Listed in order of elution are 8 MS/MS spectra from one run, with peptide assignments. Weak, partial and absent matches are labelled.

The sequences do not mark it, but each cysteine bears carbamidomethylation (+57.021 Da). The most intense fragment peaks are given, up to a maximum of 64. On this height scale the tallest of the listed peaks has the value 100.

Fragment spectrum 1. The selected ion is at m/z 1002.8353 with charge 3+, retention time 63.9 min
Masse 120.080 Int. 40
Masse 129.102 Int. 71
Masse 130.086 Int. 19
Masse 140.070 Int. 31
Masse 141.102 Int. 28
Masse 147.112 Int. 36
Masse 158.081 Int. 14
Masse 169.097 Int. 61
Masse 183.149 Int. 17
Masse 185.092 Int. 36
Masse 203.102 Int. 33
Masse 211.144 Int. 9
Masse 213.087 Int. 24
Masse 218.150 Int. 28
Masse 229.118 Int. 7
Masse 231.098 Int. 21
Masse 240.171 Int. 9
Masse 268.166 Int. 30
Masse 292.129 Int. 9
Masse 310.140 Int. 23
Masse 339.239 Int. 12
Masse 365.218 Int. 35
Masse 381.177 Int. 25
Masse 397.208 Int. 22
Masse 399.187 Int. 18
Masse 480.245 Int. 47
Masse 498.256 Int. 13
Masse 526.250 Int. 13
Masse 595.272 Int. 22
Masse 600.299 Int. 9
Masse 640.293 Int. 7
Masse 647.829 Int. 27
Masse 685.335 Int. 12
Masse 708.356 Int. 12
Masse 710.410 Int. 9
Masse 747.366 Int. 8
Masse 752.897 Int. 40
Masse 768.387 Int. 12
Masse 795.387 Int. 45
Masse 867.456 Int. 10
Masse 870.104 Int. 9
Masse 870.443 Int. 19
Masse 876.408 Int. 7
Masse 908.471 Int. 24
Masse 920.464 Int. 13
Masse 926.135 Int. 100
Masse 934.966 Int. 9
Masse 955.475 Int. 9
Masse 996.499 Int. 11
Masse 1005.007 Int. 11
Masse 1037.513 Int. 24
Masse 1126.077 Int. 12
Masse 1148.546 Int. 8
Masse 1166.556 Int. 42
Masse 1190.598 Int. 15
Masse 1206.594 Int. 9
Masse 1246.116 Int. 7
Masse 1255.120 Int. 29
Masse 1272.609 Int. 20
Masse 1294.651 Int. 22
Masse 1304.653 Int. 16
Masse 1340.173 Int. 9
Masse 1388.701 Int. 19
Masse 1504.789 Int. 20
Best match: ETPAVEENKVEFEPIKEEISIDDFAK (almost certain, 99%)
Chemical formula: C134H208N30O48 | Intensity explained: 83%
Assignments: 120.080: imm F | 129.102: y1-H2O | 130.086: y1-NH3 | 141.102: internal PA-CO | 147.112: y1 | 169.097: internal PA | 183.149: internal PI-CO | 203.102: a2 | 211.144: internal PI | 213.087: b2-H2O | 218.150: y2 | 229.118: internal VE | 231.098: b2 | 268.166: internal PAV | 310.140: b3-H2O | 339.239: internal PIK | 365.218: y3 | 381.177: b4-H2O | 397.208: internal PAVE | 399.187: b4 | 480.245: y4 | 498.256: b5 | 526.250: internal PAVEE | 595.272: y5 | 640.293: internal PAVEEN | 647.829: y11++ | 708.356: y6 | 710.410: internal PIKEEI | 752.897: y13++ | 795.387: y7 | 908.471: y8 | 926.135: y24+++ | 955.475: y16++ | 996.499: y17-NH3++ | 1005.007: y17++ | 1037.513: y9 | 1126.077: y19++ | 1148.546: y10-H2O | 1166.556: y10 | 1190.598: y20++ | 1246.116: y21-H2O++ | 1255.120: y21++ | 1294.651: y11 | 1304.653: y22++ | 1340.173: y23++ | 1388.701: y24++ | 1504.789: y13

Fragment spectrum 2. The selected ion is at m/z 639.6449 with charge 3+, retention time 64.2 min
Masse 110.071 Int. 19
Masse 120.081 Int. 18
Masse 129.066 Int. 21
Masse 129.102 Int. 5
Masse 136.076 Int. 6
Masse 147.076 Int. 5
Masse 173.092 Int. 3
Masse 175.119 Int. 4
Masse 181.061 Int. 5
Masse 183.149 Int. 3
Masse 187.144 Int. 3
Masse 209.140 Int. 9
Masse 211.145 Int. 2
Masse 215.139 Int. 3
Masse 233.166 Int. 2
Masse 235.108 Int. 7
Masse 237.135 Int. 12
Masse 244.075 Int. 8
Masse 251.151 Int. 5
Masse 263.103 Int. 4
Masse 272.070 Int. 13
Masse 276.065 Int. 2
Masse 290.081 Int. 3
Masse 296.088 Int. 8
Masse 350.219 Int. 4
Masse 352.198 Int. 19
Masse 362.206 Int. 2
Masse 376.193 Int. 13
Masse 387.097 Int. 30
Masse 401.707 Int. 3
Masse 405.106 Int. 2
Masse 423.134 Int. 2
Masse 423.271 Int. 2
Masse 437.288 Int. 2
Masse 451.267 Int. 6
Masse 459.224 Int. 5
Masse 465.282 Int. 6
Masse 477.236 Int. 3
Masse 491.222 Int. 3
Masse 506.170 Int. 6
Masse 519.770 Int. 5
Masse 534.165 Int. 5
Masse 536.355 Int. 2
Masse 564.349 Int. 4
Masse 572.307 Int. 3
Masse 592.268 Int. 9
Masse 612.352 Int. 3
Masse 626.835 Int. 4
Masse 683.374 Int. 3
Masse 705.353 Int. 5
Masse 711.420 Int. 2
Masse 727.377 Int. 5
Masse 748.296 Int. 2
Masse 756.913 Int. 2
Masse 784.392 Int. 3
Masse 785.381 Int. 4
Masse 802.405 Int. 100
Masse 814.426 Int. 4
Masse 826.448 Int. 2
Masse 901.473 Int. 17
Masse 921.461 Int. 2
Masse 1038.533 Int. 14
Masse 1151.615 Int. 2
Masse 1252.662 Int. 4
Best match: ECDFITIHVPLTDSNR (almost certain, 99%)
Chemical formula: C82H129N23O28S | Intensity explained: 79%
Assignments: 110.071: imm H | 120.081: imm F | 175.119: y1 | 183.149: internal PL-CO | 187.144: internal IT-CO | 209.140: internal HV-CO | 211.145: internal PL | 215.139: internal IT | 235.108: internal DF-CO | 237.135: internal HV | 251.151: internal IH | 263.103: internal DF | 272.070: b2-H2O | 276.065: internal CD | 290.081: b2 | 350.219: internal IHV | 352.198: internal TIH | 362.206: internal FIT | 376.193: y3 | 387.097: b3-H2O | 401.707: y7++ | 405.106: b3 | 423.134: internal CDF | 451.267: internal TIHV | 465.282: internal ITIH | 477.236: internal DFIT | 491.222: y4 | 519.770: y9++ | 534.165: b4-H2O | 592.268: y5 | 626.835: y11++ | 683.374: y12++ | 705.353: y6 | 748.296: b6-H2O | 756.913: y13++ | 784.392: y7-H2O | 785.381: y7-NH3 | 802.405: y7 | 814.426: y14++ | 901.473: y8 | 1038.533: y9 | 1151.615: y10 | 1252.662: y11

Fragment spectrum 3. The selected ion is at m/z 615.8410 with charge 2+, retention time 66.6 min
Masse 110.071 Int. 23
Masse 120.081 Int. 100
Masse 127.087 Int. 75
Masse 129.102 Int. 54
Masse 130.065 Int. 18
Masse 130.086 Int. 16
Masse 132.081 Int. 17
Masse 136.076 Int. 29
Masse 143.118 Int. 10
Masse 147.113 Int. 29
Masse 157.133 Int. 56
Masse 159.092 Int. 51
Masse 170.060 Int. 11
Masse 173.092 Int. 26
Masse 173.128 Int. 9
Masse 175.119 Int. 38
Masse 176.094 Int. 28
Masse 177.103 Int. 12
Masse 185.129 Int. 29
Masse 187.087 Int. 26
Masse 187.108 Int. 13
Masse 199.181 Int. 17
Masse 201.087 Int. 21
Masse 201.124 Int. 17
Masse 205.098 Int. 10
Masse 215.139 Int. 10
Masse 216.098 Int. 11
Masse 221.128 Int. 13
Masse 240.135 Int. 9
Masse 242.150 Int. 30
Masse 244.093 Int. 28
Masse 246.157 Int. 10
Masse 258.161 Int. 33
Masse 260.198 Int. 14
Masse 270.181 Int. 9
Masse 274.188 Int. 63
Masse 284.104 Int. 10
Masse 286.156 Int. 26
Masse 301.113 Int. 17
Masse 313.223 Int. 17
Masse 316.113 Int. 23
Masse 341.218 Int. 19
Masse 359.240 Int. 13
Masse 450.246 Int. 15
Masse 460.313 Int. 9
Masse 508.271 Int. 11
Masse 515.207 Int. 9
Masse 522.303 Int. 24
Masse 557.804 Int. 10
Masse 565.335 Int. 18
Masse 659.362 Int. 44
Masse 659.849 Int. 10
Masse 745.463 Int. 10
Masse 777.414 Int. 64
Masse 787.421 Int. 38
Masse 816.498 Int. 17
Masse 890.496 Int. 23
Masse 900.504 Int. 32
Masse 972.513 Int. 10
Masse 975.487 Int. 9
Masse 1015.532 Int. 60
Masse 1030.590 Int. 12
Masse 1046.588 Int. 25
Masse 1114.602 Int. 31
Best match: AEDVAWVSIIK (highly likely, 90%)
Chemical formula: C57H91N13O17 | Intensity explained: 18%
Assignments: 129.102: y1-H2O | 130.086: y1-NH3 | 147.113: y1 | 159.092: imm W | 173.092: a2 | 201.087: b2 | 260.198: y2 | 316.113: b3 | 460.313: y4 | 745.463: y6 | 816.498: y7 | 1030.590: y9
Likely interfering peptide: VWNEGFVDIQHYIAR, 3+, precursor 616.31. Ions: 175.119: y1 | 246.157: y2 | 286.156: b2 | 359.240: y3 | 522.303: y4 | 659.362: y5 | 787.421: y6 | 900.504: y7 | 1015.532: y8 | 1114.602: y9

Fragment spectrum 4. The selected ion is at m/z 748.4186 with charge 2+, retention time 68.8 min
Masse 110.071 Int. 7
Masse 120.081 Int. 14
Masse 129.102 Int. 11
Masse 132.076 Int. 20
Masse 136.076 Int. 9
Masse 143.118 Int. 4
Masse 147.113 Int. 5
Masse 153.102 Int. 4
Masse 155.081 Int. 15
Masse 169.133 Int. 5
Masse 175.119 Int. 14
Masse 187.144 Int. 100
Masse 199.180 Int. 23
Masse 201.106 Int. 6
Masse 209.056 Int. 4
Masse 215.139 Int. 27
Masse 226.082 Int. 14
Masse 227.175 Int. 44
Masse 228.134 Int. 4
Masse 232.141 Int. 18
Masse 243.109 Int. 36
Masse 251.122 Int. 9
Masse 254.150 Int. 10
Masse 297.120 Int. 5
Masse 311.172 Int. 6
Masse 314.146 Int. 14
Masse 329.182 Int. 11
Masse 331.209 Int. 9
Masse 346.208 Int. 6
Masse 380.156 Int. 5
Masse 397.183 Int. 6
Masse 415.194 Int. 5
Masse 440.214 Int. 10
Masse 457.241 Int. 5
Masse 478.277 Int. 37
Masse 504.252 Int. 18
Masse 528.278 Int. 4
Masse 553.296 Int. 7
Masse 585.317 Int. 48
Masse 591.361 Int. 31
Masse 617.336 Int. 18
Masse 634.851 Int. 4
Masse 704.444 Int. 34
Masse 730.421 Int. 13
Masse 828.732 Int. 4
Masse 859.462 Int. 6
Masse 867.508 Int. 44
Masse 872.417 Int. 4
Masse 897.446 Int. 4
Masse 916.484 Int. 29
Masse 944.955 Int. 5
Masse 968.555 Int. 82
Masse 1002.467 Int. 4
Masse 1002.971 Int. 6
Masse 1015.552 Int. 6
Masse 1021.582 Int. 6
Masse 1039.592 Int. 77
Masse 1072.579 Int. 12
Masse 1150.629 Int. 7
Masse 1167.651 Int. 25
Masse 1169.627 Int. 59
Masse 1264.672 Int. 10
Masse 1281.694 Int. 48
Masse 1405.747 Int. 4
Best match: TINQATYLIFVGR (almost certain, 99%)
Chemical formula: C69H110N18O19 | Intensity explained: 65%
Assignments: 120.081: imm F | 136.076: imm Y | 175.119: y1 | 187.144: a2 | 199.180: internal LI-CO | 215.139: b2 | 227.175: internal LI | 228.134: internal IN | 232.141: y2 | 243.109: internal NQ | 311.172: b3-H2O | 314.146: internal NQA | 329.182: b3 | 331.209: y3 | 415.194: internal NQAT | 440.214: b4-NH3 | 457.241: b4 | 478.277: y4 | 528.278: b5 | 591.361: y5 | 704.444: y6 | 867.508: y7 | 968.555: y8 | 1021.582: y9-H2O | 1039.592: y9 | 1150.629: y10-NH3 | 1167.651: y10 | 1281.694: y11

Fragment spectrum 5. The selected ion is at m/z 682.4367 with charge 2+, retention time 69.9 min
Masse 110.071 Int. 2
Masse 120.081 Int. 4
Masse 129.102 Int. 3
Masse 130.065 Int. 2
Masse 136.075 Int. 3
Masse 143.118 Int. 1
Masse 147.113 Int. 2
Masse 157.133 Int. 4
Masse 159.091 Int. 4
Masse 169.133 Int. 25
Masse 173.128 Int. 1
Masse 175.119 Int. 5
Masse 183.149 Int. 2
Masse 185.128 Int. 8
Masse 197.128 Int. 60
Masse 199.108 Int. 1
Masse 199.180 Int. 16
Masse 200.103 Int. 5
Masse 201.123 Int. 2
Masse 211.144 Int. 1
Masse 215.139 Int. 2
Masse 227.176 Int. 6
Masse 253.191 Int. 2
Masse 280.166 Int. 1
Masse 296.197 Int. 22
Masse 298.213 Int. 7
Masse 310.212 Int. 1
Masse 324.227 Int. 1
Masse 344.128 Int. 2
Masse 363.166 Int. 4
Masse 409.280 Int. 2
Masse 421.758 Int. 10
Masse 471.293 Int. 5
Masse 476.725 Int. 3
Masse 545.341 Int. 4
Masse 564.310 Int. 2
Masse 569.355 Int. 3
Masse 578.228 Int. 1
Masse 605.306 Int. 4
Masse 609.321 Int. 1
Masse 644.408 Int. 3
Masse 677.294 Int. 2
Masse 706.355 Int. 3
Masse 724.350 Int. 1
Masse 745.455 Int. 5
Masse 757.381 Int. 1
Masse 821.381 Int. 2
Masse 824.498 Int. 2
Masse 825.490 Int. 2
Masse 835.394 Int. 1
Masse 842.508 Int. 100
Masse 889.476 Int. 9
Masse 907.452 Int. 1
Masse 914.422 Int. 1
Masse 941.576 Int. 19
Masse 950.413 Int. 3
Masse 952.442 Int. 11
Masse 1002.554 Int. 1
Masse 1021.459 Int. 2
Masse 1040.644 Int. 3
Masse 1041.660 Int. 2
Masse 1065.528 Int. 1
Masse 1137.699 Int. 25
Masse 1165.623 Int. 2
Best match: IIPVVPTVSLAVR (almost certain, 99%)
Chemical formula: C64H114N16O16 | Intensity explained: 77%
Assignments: 157.133: internal LA-CO | 169.133: internal PV-CO | 173.128: internal TV-CO | 175.119: y1 | 183.149: internal IP-CO | 185.128: internal LA | 197.128: internal PV | 199.108: internal PT | 199.180: a2 | 201.123: internal TV | 211.144: internal IP | 227.176: b2 | 296.197: internal PVV | 310.212: internal IPV | 324.227: b3 | 409.280: internal IPVV | 421.758: y8++ | 471.293: y9++ | 545.341: y5 | 569.355: y11++ | 644.408: y6 | 745.455: y7 | 824.498: y8-H2O | 825.490: y8-NH3 | 842.508: y8 | 941.576: y9 | 1040.644: y10 | 1137.699: y11
Likely interfering peptide: VGEGPFPTELADETGELMR, 3+, precursor 683.33. Ions: 605.306: y5 | 706.355: y6 | 835.394: y7 | 914.422: b9 | 1021.459: y9

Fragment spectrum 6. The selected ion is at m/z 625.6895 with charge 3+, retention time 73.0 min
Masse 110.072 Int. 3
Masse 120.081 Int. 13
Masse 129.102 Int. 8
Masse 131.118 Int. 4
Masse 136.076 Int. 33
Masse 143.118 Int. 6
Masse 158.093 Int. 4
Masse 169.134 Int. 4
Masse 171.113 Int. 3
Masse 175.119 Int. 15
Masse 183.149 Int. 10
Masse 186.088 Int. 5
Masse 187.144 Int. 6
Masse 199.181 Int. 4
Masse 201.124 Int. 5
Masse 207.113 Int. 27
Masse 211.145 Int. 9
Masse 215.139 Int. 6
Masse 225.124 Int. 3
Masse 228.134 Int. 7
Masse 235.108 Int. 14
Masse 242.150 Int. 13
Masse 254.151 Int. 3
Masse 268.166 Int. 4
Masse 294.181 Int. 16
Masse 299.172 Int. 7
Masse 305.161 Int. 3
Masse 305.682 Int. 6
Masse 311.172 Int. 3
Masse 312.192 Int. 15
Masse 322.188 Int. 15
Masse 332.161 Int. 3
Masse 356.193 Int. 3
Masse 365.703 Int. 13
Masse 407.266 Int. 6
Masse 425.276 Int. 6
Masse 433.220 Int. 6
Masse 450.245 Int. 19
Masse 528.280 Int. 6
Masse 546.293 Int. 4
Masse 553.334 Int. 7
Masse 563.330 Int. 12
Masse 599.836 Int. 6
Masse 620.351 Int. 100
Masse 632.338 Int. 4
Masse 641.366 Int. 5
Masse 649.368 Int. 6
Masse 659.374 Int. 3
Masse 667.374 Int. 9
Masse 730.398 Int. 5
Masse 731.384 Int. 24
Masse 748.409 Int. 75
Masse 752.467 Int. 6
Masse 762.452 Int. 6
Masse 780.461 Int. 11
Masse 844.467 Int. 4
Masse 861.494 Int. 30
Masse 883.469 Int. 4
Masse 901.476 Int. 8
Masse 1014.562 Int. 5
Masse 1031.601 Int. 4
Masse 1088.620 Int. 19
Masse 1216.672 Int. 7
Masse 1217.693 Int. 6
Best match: YAPLTIQGGLLQGIQFR (almost certain, 99%)
Chemical formula: C87H139N23O23 | Intensity explained: 82%
Assignments: 120.081: imm F | 136.076: imm Y | 143.118: internal GL-CO | 158.093: y1-NH3 | 171.113: internal GL | 175.119: y1 | 183.149: internal PL-CO | 186.088: internal QG | 187.144: internal LT-CO | 207.113: a2 | 211.145: internal PL | 215.139: internal LT | 228.134: internal GGL | 235.108: b2 | 242.150: internal IQ | 294.181: internal PLT-H2O | 299.172: internal IQG | 305.161: y2-NH3 | 312.192: internal PLT | 322.188: y2 | 332.161: b3 | 356.193: internal IQGG | 425.276: internal PLTI | 433.220: y3-NH3 | 450.245: y3 | 528.280: b5-H2O | 546.293: b5 | 553.334: internal PLTIQ | 563.330: y4 | 620.351: y5 | 641.366: b6-H2O | 659.374: b6 | 731.384: y6-NH3 | 748.409: y6 | 861.494: y7 | 883.469: b9-H2O | 901.476: b9 | 1014.562: b10 | 1031.601: y9 | 1088.620: y10 | 1216.672: y11

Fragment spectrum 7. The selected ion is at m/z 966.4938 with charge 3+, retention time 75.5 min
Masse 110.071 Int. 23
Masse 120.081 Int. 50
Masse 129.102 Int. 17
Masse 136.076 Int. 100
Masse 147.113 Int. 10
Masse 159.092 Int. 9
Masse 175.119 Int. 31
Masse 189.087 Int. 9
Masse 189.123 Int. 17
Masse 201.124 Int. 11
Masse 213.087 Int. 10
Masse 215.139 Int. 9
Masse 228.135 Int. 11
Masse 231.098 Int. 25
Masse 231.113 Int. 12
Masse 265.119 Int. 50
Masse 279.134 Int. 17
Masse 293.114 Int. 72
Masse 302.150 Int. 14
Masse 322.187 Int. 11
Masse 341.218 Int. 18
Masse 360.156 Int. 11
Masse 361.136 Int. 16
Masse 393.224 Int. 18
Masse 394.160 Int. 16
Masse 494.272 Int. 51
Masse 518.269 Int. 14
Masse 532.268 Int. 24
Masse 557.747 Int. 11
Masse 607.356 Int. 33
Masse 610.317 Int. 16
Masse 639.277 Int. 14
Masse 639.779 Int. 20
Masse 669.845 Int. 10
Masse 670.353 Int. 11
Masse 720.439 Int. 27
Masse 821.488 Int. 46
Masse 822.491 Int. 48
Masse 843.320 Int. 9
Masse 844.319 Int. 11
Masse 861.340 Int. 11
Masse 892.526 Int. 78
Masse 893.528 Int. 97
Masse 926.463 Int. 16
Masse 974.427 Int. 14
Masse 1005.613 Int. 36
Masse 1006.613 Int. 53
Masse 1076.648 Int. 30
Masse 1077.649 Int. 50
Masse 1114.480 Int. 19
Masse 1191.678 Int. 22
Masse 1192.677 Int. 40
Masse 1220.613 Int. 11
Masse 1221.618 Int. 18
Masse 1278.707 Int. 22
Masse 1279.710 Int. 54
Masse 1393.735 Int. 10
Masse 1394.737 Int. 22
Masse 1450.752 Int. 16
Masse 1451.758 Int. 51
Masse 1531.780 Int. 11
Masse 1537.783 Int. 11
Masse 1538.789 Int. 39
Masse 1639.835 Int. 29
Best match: RVAENDLAGHVGFPESITMIADALGWK (about even, 60%)
Assignments: 110.071: imm H | 120.081: b2-NH3++ | 129.102: y1-H2O | 147.113: y1 | 159.092: imm W | 532.268: b10++ | 610.317: b12++ | 926.463: b9 | 1221.618: y23++ | 1531.780: y14

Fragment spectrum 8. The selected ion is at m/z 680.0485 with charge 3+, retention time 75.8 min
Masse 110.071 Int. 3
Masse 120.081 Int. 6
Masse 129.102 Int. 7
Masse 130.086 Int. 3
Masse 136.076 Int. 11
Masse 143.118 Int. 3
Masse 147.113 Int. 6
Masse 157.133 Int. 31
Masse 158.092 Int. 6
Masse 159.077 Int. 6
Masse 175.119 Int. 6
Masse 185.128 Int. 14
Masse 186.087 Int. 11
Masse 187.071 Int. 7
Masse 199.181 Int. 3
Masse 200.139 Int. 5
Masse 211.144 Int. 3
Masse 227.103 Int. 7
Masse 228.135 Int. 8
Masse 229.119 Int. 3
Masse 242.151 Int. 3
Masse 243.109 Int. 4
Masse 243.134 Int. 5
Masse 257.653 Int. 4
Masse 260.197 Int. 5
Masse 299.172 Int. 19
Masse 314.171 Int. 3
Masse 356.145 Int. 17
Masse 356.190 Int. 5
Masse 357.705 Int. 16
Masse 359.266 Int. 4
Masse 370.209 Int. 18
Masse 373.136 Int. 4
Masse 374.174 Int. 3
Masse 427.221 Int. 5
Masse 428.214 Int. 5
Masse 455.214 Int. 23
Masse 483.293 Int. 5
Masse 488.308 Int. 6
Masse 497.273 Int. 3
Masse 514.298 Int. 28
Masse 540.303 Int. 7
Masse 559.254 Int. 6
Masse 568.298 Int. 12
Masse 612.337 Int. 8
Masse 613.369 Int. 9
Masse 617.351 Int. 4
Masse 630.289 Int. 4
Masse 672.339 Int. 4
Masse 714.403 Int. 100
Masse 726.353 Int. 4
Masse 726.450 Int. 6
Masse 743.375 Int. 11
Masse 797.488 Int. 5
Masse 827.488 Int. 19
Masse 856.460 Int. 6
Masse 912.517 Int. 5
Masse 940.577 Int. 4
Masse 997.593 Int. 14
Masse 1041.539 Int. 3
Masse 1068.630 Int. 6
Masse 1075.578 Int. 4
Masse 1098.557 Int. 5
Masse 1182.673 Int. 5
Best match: AINAIEMINAGLIPEEVLK (almost certain, 99%)
Chemical formula: C91H156N22O28S | Intensity explained: 76%
Assignments: 129.102: y1-H2O | 130.086: y1-NH3 | 147.113: y1 | 157.133: a2 | 158.092: internal NA-CO | 185.128: b2 | 186.087: internal NA | 200.139: internal IN-CO | 211.144: internal IP | 227.103: internal PE | 228.135: internal IN | 229.119: internal EV | 242.151: internal AGL | 243.109: internal NAG | 243.134: internal IE | 260.197: y2 | 299.172: b3 | 314.171: internal AIE | 356.145: internal PEE | 356.190: internal INAG | 357.705: y6++ | 359.266: y3 | 370.209: b4 | 374.174: internal IEM | 428.214: internal NAIE | 455.214: internal PEEV | 483.293: b5 | 488.308: y4 | 568.298: internal PEEVL | 612.337: b6 | 617.351: y5 | 714.403: y6 | 726.353: b7-NH3 | 743.375: b7 | 827.488: y7 | 856.460: b8 | 940.577: y8 | 997.593: y9 | 1041.539: b10 | 1068.630: y10 | 1098.557: b11 | 1182.673: y11
Likely interfering peptide: DAADLYALEYDALVPLER, 3+, precursor 679.68. Ions: 175.119: y1 | 187.071: b2 | 373.136: b4 | 514.298: y4 | 613.369: y5 | 726.450: y6 | 797.488: y7 | 912.517: y8 | 1075.578: y9

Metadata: enzyme=trypsin. Instrument = Orbitrap Exploris 480; fragmentation = HCD.